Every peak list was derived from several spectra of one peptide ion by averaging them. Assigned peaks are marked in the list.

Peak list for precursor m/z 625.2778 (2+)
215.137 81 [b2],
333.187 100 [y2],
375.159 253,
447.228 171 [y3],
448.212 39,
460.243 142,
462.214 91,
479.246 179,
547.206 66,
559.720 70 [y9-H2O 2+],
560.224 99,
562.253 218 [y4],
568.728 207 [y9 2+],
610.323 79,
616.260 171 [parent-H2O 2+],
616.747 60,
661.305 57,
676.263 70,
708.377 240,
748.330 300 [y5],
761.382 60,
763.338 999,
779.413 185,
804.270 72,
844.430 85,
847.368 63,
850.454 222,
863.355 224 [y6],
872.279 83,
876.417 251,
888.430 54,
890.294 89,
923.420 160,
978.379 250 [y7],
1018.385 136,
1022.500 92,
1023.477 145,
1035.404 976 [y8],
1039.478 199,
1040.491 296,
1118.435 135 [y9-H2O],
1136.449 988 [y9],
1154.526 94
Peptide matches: {"ITGDDWDNWK": "almost certain, 99%"}
Mods: none
Elemental formula: C56H76N14O19
Calculated mass: 1248.5411 Da
Intensity explained: 45%
Cleavages seen: 8 of 9
Residues the ladder does not order: W9-K10

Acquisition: Derived from Zea mays. How were the ions fragmented? By CID.